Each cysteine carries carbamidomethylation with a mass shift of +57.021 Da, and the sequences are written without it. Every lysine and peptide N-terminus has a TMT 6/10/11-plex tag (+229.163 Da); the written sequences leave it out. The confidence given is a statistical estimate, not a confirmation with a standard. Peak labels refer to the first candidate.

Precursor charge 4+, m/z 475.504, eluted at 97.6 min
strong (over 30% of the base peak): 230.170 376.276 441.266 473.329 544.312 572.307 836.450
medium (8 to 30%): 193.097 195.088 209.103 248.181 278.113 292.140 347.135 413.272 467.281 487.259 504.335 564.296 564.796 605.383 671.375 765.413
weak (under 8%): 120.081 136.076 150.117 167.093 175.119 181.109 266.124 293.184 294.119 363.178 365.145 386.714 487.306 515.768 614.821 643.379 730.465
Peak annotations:
- 376.276: y_1 +K
- 504.335: y_2 +Q
- 605.383: y_3 +T
- 765.413: y_4 +C
- 836.450: y_5 +A
- 487.259: y_6^2 +H
- 515.768: y_7^2 +G
- 564.296: y_8^2 +P
- 614.821: y_9^2 +T
- 441.266: b_2 +PN
- 572.307: b_3 +M
- 671.375: b_4 +V
- 487.306: y_2-NH3
- 413.272: a_2
- 544.312: a_3
- 643.379: a_4
- 167.093: GH-CO internal
- 181.109: HA-CO internal
- 195.088: GH internal
- 209.103: HA internal
- 266.124: GHA internal
- 292.140: PGH internal
- 363.178: PGHA internal
- 230.170: intact tag
- 564.796: y_8^2 iso1
Top candidate: PNMVTPGHACTQK
Match probability: 0.99
Not ruled out: none
Formula: C75[13C]8H137N21[15N]2O23S2
Bonds covered: 11 of 12
Organism: Homo sapiens
Observed mass: 1897.987 Da

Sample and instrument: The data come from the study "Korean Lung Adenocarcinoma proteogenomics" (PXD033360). The analysed material came from Homo sapiens. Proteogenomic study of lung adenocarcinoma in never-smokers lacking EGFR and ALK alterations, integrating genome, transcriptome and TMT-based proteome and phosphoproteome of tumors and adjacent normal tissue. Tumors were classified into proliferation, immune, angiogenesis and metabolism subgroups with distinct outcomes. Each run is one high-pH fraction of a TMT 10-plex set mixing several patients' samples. Sample details: material: lung tissue; clinical group: never-smoker lung adenocarcinoma without EGFR or ALK alteration; extract: tryptic peptides, high-pH reversed-phase fraction, global proteome; fraction: 8. Proteolysis: trypsin. The measurements used Q Exactive as the mass spectrometer and HCD for fragmentation.